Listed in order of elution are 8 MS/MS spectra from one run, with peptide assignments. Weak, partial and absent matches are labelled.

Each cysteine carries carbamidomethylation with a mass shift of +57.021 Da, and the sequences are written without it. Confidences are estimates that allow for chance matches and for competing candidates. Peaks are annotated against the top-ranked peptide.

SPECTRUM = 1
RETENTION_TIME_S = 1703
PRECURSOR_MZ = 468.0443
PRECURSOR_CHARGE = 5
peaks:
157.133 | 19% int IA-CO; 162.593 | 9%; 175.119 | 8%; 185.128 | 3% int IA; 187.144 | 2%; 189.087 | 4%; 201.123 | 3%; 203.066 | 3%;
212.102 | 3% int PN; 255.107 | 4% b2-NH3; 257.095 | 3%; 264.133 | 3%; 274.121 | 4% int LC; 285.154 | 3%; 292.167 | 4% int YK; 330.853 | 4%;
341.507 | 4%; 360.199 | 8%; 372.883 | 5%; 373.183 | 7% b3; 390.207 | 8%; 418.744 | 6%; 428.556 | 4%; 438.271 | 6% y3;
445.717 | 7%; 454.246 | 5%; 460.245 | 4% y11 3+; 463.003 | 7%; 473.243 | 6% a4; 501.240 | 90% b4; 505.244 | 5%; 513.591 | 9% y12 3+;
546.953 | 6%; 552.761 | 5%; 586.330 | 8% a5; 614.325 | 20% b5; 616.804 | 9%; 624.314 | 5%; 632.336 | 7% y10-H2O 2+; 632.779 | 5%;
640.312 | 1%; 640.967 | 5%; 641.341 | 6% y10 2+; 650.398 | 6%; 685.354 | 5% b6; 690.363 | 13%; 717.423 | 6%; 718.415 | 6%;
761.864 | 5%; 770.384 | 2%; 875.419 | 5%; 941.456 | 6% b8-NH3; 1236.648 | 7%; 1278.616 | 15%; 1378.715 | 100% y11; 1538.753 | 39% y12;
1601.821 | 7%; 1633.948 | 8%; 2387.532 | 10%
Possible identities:
- DRTQIALCPNNHEVHIYKK (0.90)
Mass error: -0.2 ppm
Precursor neutral mass: 2335.185 Da

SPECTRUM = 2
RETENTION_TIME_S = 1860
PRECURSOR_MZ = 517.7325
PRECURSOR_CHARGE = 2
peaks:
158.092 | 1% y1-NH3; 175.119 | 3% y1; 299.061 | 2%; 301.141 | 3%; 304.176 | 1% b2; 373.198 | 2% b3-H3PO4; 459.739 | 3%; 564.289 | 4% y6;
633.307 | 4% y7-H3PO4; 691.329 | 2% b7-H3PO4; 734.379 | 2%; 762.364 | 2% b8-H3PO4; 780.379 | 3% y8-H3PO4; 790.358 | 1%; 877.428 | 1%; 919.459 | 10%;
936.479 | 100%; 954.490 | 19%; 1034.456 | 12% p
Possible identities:
- RFS(+79.97)GGFGAR (0.90)
Mass error: +0.9 ppm
Precursor neutral mass: 1033.450 Da

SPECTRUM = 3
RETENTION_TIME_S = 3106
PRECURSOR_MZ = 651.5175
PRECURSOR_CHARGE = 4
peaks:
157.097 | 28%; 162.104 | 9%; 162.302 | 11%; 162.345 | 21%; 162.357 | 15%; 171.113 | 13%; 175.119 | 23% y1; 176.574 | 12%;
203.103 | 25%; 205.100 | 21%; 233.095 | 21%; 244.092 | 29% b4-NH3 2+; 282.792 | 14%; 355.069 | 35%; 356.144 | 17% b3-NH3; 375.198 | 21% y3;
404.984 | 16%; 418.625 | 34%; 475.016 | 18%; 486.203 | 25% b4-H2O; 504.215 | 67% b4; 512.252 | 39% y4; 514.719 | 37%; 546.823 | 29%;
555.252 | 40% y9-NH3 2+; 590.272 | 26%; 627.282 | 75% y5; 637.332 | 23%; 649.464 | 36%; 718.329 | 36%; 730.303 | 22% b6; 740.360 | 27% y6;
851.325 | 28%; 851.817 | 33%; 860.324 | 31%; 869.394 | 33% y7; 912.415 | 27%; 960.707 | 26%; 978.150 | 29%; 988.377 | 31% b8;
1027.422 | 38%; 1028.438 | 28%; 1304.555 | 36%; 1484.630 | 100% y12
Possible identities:
- KDEMPEEEMNEDQEEIDHAER (0.99)
Mass error: -1.0 ppm
Precursor neutral mass: 2602.041 Da

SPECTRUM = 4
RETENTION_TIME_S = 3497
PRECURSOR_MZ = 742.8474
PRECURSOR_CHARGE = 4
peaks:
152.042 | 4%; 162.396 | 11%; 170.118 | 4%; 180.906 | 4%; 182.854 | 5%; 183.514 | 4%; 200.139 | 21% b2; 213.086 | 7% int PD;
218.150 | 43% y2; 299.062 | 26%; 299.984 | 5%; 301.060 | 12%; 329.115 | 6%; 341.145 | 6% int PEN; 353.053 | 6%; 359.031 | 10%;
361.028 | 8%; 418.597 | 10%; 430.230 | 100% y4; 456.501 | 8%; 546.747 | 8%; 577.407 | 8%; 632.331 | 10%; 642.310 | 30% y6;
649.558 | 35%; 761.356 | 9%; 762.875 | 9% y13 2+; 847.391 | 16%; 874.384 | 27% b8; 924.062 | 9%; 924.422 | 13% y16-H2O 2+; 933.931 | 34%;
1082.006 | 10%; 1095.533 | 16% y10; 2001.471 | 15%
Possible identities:
- AKIDDESDTKPEDWDKPENIPDPDAK (0.90)
Mass error: -0.6 ppm
Precursor neutral mass: 2967.360 Da

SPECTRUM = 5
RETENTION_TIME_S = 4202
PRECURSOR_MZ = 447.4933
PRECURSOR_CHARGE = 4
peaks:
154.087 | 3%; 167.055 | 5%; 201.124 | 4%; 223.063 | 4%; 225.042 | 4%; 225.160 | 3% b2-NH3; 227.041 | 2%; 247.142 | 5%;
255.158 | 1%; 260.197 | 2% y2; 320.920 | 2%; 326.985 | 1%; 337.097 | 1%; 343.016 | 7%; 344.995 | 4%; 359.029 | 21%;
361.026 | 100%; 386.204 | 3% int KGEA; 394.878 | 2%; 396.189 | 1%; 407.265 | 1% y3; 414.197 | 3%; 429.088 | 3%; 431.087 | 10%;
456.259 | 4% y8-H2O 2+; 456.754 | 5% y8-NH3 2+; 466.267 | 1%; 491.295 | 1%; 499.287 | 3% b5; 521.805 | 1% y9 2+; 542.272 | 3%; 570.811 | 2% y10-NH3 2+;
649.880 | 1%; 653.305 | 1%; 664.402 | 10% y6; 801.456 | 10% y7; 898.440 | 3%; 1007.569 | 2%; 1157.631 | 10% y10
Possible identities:
- LKGEAMDLQHGSLFLK (0.90)
Mass error: -0.4 ppm
Protein: L-lactate dehydrogenase (LOC113067301, A0A6P6MFM4)
Precursor neutral mass: 1785.944 Da

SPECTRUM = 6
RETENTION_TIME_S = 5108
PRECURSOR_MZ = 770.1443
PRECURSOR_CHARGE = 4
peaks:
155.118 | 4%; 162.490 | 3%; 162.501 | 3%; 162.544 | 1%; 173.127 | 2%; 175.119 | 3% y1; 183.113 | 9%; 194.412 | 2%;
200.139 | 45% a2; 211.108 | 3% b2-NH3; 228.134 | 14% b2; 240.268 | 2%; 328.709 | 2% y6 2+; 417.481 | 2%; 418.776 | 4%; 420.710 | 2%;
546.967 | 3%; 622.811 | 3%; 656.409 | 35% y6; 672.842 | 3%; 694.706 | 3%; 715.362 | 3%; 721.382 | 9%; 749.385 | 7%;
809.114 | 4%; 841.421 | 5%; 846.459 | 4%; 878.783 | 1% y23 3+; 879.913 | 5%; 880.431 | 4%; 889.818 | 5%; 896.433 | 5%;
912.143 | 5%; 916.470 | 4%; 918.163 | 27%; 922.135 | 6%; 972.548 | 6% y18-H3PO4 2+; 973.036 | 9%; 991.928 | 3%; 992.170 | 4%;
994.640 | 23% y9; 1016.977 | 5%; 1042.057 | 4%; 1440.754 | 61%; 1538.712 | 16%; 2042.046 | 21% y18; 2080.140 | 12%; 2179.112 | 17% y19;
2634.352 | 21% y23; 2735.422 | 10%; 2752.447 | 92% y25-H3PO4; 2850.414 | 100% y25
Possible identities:
- NLSEIENVHGYVSHSHIS(+79.97)PLKPALVTR (0.65)
- NLSEIENVHGYVS(+79.97)HSHISPLKPALVTR (0.10)
- NLSEIENVHGYVSHS(+79.97)HISPLKPALVTR (0.10)
- none of these (0.15)
The fragments leave the site open.
Precursor neutral mass: 3076.548 Da

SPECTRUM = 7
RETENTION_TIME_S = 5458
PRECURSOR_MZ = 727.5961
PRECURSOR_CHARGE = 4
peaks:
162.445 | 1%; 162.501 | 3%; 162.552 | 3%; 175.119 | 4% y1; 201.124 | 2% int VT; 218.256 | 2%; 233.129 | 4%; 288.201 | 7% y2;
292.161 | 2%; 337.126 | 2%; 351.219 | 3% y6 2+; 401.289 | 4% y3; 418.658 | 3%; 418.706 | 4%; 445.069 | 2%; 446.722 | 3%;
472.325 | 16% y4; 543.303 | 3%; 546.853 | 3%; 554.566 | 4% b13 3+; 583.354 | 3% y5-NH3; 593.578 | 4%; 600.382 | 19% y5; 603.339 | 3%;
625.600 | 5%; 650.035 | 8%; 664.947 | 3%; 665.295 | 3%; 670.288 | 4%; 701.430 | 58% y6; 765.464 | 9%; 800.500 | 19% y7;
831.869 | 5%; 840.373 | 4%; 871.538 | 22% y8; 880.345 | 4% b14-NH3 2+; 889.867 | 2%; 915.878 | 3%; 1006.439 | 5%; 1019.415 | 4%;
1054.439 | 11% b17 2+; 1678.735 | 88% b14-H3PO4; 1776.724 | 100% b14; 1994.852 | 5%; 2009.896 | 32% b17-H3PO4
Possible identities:
- KGYFEDRRPS(+79.97)ANCDPYAVTQALIR (0.80)
- KGY(+79.97)FEDRRPSANCDPYAVTQALIR (0.10)
The fragments leave the site open.
Precursor neutral mass: 2906.355 Da

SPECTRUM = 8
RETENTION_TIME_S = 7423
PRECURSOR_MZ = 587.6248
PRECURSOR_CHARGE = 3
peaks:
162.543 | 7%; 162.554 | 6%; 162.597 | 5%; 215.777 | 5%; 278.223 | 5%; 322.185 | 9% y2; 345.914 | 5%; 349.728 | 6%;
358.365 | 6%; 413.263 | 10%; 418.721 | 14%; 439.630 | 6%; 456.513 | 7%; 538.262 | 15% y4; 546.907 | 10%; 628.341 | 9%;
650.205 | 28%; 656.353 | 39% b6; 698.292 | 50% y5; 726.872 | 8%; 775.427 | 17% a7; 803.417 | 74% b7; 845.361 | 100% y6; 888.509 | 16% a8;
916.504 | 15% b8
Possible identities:
- RPPSAFFIFCSEFR (0.90)
Mass error: +1.2 ppm
Precursor neutral mass: 1759.853 Da

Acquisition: The sample derives from Carassius carassius. Sample details: material: brain; extract: phosphopeptides (TiO2 enrichment). Protease used: trypsin. Instrument | Q Exactive.